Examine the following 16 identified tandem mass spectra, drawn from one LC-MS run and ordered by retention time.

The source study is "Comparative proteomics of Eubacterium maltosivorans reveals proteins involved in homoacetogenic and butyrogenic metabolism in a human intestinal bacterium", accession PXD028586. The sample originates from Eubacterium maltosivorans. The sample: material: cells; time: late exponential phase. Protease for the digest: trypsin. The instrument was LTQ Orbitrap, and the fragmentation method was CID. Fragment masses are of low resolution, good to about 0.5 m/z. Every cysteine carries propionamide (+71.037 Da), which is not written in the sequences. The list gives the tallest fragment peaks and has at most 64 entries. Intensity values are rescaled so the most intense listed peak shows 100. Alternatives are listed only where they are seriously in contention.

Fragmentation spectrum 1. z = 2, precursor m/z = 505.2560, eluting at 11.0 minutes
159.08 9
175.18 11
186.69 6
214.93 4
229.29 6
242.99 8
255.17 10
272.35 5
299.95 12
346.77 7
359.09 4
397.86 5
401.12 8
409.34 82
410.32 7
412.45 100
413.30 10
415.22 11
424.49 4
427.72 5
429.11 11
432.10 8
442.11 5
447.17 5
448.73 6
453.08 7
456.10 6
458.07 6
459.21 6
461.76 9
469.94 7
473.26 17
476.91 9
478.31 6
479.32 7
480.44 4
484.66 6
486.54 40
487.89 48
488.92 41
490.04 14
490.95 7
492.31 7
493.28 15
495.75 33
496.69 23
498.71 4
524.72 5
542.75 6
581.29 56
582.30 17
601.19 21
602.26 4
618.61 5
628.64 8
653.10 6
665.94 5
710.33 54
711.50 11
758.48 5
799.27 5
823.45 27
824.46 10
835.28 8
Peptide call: SVLEGDPHR, probability 99%
Peaks accounted for: 159.08 a2; 175.18 y1; 272.35 a3; 299.95 b3; 409.34 y3; 410.32 y3 isotope; 412.45 y7²⁺; 429.11 b4; 461.76 y8²⁺; 581.29 y5; 582.30 y5 isotope; 601.19 b6; 602.26 b6 isotope; 710.33 y6; 711.50 y6 isotope; 823.45 y7; 824.46 y7 isotope; 835.28 b8

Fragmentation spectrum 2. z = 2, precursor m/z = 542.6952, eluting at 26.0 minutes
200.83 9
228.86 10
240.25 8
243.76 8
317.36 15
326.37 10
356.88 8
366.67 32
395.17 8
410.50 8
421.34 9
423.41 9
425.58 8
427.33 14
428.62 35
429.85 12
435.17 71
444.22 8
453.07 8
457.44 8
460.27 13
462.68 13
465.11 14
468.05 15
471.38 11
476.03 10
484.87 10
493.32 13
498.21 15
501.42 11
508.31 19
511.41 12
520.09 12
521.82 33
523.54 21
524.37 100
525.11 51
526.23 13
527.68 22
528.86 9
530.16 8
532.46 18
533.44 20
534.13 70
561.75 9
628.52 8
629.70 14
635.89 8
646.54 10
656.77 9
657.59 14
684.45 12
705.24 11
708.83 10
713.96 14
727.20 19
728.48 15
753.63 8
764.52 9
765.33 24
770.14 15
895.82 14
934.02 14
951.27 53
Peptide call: MFDQNEGED, probability 85%
Peaks accounted for: 534.13 precursor-H2O²⁺; 635.89 b5; 765.33 b6; 951.27 b8

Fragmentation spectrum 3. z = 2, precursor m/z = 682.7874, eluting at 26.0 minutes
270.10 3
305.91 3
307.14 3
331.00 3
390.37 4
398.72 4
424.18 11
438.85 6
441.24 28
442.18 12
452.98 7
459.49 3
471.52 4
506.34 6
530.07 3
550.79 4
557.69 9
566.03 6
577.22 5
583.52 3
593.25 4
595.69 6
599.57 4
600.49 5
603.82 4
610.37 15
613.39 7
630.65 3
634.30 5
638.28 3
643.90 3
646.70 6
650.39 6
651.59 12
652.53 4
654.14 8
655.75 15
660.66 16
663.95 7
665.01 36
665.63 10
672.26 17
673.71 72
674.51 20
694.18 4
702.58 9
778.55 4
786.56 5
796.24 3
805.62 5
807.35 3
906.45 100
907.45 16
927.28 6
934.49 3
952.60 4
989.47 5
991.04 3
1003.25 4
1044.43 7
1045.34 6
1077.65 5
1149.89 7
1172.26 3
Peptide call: GTGDQPDDEFGAR, probability 99%
Peaks accounted for: 331.00 b4; 441.24 b5-H2O; 673.71 precursor-H2O²⁺; 694.18 y6; 906.45 y8; 907.45 y8 isotope; 1044.43 b10-H2O

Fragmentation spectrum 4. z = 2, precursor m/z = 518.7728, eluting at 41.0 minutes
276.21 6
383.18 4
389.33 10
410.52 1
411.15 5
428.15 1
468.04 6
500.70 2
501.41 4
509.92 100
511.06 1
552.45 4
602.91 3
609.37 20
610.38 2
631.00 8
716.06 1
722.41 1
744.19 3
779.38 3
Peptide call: QEGIGYITR, probability 99%
Peaks accounted for: 276.21 y2; 389.33 y3; 411.15 b4-NH3; 428.15 b4; 509.92 precursor-H2O²⁺; 552.45 y4; 609.37 y5; 610.38 y5 isotope; 779.38 y7

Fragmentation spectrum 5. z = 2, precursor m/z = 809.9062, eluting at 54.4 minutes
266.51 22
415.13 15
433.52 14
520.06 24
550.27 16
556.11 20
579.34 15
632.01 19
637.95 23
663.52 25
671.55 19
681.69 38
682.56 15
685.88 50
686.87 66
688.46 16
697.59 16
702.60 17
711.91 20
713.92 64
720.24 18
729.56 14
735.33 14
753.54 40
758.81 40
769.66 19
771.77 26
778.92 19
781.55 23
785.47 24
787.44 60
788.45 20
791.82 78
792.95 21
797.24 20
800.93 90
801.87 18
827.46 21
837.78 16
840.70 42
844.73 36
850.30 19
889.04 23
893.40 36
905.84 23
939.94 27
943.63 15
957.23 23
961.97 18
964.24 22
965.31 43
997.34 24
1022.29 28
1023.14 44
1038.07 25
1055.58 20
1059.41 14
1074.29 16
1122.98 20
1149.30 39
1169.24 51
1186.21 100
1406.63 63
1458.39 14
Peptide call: LVEENEEIVMGTQK, probability 90%
Peaks accounted for: 415.13 y4-H2O; 713.92 b6; 753.54 y13²⁺; 800.93 precursor-H2O²⁺; 1186.21 b10; 1406.63 y12

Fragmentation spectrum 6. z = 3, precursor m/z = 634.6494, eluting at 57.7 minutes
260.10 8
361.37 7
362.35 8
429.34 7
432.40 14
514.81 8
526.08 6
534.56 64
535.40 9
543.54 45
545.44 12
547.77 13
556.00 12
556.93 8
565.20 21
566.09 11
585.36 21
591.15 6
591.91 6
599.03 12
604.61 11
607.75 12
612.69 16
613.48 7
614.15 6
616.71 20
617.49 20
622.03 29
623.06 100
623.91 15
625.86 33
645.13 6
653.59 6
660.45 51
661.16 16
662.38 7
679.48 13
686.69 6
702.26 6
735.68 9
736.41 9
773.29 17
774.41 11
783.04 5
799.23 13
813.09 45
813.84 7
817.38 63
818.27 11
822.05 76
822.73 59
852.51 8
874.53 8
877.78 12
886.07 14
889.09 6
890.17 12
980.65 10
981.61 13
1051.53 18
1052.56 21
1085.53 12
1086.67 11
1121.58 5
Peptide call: MQSNKIDPNTLDLQER, probability 99%
Peaks accounted for: 260.10 b2; 432.40 y3; 514.81 b9²⁺; 534.56 y9-H2O²⁺; 543.54 y9²⁺; 545.44 y4; 565.20 b10²⁺; 591.15 y15³⁺; 591.91 y10-H2O²⁺; 622.03 b11²⁺; 660.45 y5; 679.48 b12²⁺; 702.26 b6; 773.29 y6; 774.41 y6 isotope; 813.09 y14-H2O²⁺; 817.38 b7; 818.27 b7 isotope; 822.05 y14²⁺; 874.53 y7; 886.07 y15²⁺; 1085.53 y9

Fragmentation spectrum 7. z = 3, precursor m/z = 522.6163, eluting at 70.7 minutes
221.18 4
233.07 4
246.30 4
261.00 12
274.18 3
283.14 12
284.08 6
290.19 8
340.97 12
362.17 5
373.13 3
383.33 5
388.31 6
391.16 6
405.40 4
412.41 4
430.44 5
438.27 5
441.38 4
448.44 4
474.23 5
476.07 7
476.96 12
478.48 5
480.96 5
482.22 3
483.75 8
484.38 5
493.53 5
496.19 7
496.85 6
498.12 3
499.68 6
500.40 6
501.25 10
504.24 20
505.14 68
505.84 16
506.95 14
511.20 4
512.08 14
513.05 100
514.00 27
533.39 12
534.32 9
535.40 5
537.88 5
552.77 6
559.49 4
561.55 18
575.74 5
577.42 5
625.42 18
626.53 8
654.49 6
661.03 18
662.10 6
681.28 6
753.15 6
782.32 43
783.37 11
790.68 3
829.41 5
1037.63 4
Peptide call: SARPDAPAEAVLAAAR, probability 98%
Peaks accounted for: 246.30 y2; 388.31 y4; 412.41 b4; 448.44 b9²⁺; 483.75 b10²⁺; 501.25 y5; 533.39 b11²⁺; 625.42 b13²⁺; 661.03 b14²⁺

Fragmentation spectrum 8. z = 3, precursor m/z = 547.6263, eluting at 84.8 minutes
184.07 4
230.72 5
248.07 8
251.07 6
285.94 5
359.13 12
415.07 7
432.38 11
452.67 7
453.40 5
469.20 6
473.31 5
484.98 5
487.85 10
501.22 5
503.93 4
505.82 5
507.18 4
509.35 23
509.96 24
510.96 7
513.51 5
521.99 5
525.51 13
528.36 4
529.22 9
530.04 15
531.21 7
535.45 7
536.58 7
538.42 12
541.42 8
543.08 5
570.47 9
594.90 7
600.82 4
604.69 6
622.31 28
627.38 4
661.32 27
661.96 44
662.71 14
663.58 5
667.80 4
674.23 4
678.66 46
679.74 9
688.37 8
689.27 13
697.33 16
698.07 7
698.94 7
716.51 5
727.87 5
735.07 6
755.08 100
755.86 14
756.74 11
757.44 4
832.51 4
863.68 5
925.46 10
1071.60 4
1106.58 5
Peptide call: DGILHLEFPKNETK, probability 99%
Peaks accounted for: 248.07 y2; 359.13 y3-H2O or y6²⁺; 432.38 y7²⁺; 473.31 y4-H2O; 487.85 y8-H2O²⁺; 509.35 y13³⁺; 622.31 y10²⁺; 678.66 y11²⁺; 688.37 b12-H2O²⁺; 697.33 b12²⁺; 716.51 y6; 735.07 y12²⁺; 925.46 b8

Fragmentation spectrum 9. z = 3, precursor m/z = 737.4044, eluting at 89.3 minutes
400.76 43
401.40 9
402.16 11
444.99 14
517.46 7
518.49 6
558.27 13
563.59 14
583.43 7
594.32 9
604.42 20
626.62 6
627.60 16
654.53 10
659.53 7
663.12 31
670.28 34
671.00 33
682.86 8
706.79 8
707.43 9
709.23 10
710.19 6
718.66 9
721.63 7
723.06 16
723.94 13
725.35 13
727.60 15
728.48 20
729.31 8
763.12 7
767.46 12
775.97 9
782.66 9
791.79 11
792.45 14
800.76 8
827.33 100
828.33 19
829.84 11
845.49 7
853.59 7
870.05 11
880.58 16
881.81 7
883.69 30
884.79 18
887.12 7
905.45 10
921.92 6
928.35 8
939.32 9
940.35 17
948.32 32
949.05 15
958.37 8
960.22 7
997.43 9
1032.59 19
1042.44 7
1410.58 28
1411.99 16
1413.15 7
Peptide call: SDIEIAQEAKPLDIREIAAK, probability 99%
Peaks accounted for: 400.76 y7²⁺; 402.16 y4; 444.99 b4; 558.27 b5; 563.59 y10²⁺; 627.60 y11²⁺; 663.12 y12²⁺; 670.28 y18³⁺ or y6-NH3; 727.60 y13²⁺; 791.79 y14²⁺; 827.33 y15²⁺; 883.69 y16²⁺; 905.45 b16²⁺; 940.35 b9-NH3; 948.32 y17²⁺; 997.43 b18²⁺; 1032.59 b19²⁺; 1410.58 b13

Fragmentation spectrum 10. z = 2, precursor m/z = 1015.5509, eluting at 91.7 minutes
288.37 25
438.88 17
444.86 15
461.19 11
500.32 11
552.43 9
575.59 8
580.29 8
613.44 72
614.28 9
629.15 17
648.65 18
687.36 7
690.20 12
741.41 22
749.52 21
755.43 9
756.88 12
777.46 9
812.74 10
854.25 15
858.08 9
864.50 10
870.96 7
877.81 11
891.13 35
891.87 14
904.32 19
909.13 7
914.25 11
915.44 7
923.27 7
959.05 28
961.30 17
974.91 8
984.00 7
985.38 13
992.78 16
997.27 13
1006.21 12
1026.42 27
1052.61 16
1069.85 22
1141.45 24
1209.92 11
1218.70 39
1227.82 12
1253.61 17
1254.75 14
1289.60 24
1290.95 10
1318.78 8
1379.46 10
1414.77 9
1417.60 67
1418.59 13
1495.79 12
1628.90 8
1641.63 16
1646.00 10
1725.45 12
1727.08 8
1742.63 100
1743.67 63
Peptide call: GFKSDIEIAQEAKPLDIR, probability 90%
Peaks accounted for: 288.37 y2; 613.44 y5; 614.28 y5 isotope; 741.41 y6; 777.46 b7; 961.30 b9; 1052.61 y9-NH3; 1218.70 b11; 1253.61 y11; 1254.75 y11 isotope; 1289.60 b12; 1417.60 b13; 1418.59 b13 isotope; 1495.79 y13; 1742.63 b16; 1743.67 b16 isotope

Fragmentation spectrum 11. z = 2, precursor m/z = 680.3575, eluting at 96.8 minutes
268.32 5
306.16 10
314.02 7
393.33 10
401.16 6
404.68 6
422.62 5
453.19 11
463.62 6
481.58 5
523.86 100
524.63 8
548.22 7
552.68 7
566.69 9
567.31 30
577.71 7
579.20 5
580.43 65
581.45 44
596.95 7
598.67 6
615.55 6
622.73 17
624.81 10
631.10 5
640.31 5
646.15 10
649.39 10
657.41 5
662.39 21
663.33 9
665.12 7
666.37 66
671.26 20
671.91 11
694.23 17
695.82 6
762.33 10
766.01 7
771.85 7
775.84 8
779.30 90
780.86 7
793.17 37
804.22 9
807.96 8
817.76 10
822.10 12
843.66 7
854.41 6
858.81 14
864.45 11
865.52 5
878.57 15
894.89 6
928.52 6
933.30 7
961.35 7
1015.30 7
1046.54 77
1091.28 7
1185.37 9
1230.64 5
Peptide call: AELPAVIVNM[Oxidation]MR, probability 85% / AELPAVIVNMM[Oxidation]R, probability 10%
The fragments leave the site open.
Peaks accounted for under the best match: 306.16 y2; 314.02 b3; 393.33 b4-H2O; 453.19 y3; 523.86 y9²⁺; 567.31 y4; 580.43 y10²⁺; 649.39 y5-NH3; 666.37 y5; 671.26 precursor-H2O²⁺; 694.23 b7; 762.33 y6-NH3; 779.30 y6; 878.57 y7; 1046.54 y9; 1185.37 b11

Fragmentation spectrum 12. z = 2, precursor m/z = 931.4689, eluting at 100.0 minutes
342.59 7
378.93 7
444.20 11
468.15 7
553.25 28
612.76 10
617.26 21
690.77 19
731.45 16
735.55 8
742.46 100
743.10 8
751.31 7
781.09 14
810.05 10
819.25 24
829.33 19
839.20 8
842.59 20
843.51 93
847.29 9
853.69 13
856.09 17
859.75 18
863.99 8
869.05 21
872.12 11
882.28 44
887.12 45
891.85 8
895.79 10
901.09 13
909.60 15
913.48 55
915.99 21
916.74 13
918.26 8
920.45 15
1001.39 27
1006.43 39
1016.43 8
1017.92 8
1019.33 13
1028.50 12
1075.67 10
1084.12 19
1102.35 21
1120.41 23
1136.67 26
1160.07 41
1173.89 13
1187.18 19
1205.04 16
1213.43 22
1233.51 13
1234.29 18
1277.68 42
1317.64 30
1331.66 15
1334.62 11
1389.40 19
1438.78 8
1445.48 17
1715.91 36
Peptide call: FLYESESYTPSANLLK, probability 90%
Peaks accounted for: 553.25 b4; 742.46 y7; 751.31 b6-H2O; 843.51 y8; 1001.39 b8-H2O; 1006.43 y9; 1019.33 b8; 1075.67 y10-H2O; 1120.41 b9; 1438.78 y13; 1715.91 b15

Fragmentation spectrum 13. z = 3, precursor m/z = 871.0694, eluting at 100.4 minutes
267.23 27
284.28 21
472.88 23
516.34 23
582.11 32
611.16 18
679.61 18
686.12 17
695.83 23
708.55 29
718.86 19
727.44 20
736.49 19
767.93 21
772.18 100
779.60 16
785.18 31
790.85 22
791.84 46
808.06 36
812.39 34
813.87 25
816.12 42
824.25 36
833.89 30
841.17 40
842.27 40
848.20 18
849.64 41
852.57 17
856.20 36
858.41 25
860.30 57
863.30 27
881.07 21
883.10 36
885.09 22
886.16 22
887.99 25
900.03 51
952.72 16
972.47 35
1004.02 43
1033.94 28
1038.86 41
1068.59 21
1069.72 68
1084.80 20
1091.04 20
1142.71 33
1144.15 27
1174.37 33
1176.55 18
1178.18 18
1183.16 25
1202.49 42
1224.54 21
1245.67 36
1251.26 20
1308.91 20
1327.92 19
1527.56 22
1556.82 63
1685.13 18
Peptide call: YYTAEDVNINTQDIAYMQETTK, probability 90%
Peaks accounted for: 772.18 y13²⁺; 824.25 b7-H2O; 842.27 b7; 856.20 b15²⁺; 1142.71 y20²⁺; 1224.54 y21²⁺; 1527.56 b13

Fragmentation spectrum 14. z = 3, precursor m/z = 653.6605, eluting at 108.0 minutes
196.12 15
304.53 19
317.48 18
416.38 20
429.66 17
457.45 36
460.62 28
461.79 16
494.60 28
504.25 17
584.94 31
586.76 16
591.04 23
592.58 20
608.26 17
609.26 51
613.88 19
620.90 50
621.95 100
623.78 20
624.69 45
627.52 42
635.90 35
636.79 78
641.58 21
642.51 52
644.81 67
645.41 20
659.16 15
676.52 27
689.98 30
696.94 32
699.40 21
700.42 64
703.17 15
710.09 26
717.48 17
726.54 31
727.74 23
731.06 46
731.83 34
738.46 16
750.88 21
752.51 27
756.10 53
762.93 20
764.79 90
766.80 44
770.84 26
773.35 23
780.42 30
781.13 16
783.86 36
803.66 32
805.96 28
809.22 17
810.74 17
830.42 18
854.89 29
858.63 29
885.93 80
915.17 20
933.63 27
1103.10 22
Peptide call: GWSTEGVPTEEKVQELGL, probability 90%
Peaks accounted for: 621.95 y11²⁺; 699.40 b7-H2O; 717.48 b7; 764.79 b14²⁺ or y14²⁺; 858.63 y16²⁺; 885.93 b16²⁺

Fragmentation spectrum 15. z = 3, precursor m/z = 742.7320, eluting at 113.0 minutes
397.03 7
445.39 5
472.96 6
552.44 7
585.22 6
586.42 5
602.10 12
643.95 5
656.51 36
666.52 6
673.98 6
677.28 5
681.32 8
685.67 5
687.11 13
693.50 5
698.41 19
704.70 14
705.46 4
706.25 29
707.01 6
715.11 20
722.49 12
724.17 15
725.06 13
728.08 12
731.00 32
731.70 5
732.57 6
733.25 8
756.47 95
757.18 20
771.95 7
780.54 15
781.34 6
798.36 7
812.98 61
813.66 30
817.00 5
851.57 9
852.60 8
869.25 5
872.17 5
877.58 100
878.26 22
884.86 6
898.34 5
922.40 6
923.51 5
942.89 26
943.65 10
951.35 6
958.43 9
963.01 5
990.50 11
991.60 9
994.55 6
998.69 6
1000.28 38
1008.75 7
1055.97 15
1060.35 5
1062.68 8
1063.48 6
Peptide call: INNMEITVPEGITVLEAARR, probability 90%
Peaks accounted for: 602.10 y5 or b5; 656.51 y12²⁺ or b12²⁺; 687.11 a6; 706.25 y13²⁺; 715.11 b6 or y6; 756.47 y14²⁺ or b14²⁺; 812.98 y15²⁺ or b15²⁺; 877.58 y16²⁺ or b16²⁺; 942.89 y17²⁺; 1000.28 y18²⁺

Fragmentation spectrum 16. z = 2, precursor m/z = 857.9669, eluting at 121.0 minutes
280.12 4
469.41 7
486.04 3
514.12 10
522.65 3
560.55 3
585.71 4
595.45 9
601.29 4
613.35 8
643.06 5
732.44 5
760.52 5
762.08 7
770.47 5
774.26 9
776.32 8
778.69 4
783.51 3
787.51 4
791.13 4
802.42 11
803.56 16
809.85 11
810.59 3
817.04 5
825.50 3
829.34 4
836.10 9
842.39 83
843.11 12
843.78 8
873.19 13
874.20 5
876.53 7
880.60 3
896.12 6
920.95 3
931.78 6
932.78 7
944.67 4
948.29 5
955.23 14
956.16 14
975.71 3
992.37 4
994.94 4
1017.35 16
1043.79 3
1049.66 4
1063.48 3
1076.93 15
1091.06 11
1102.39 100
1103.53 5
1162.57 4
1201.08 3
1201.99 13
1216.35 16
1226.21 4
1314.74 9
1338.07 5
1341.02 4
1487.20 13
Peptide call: VEGDLVFIPEELLNK, probability 90%
Peaks accounted for: 514.12 b5; 595.45 b6-H2O; 601.29 y10²⁺; 613.35 b6; 760.52 b7; 825.50 y7-NH3; 842.39 y7; 873.19 b8; 874.20 b8 isotope; 955.23 y8; 1102.39 y9; 1103.53 y9 isotope; 1314.74 y11